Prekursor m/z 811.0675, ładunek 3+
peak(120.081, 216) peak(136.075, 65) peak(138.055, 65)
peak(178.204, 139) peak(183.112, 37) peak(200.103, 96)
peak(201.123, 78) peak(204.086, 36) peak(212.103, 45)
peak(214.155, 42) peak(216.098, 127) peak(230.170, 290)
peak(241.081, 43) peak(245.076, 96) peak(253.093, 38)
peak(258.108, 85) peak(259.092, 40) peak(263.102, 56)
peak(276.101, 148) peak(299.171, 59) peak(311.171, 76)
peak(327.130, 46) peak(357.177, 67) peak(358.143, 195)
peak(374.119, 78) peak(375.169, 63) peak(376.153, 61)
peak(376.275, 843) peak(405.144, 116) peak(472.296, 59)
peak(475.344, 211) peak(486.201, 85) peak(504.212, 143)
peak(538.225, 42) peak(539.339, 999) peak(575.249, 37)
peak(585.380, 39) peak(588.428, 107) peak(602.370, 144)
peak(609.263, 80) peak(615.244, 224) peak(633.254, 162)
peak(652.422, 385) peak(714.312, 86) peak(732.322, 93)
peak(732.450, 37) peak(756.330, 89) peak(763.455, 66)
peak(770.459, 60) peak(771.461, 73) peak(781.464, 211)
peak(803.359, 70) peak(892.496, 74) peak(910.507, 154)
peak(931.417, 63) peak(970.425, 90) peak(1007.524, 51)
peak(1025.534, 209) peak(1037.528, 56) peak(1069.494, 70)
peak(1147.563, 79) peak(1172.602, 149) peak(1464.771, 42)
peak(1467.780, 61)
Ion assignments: y1+ (376.275), y2+ (539.339), y3+ (652.422), y4+ (781.464), y5+ (910.507), y6+ (1025.534), y7+ (1172.602), b3+ (376.153), b4+ (504.212), b5+ (633.254), b6+ (732.322), b7+ (803.359), b8+ (931.417), y4-H2O+ (763.455), y5-H2O+ (892.496), y6-H2O+ (1007.524), b3-H2O+ (358.143), b4-H2O+ (486.201), b5-H2O+ (615.244), b6-H2O+ (714.312), a2+ (201.123), int(AQ) (200.103), int(SQ) (216.098), int(EE-H2O) (241.081), int(DE) (245.076), int(QE) (258.108), int(EE) (259.092), int(FD) (263.102), int(M[Oxidation]Q) (276.101), int(VAQ) (299.171), int(QEV) (357.177), int(DEE) (374.119), int(VM[Oxidation]Q) (375.169), int(M[Oxidation]QE) (405.144), Imm-F (120.081), Imm-Y (136.075), intact tag (230.170)
Possible sequences:
1) EVM[Oxidation]QEVAQLSQFDEELYK[TMT6plex]: 0.99
Modifications: oxidation on M3 and a TMT 6/10/11-plex tag on K18
Molecular formula: C104[13C]4H168N23[15N]O37S
Bond coverage: 13 of 17
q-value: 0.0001
Protein: Serine--tRNA ligase, cytoplasmic (Sars1, P26638)
Protein's organism: Mus musculus
Stretches of unproven order: E1-M3, L9-Q11

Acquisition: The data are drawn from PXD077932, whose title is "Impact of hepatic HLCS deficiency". The sample was sourced from Mus musculus. Recorded for this sample: run type: fraction series; material: liver; genotype: Hlcs floxed; time: 24 h fasted; tmt mix: eGFP-injected control and iCre-injected Hlcs liver knockout; fraction: 10. Proteolysis: trypsin. The mass spectrometer used was Orbitrap Fusion Lumos, with HCD as the fragmentation method.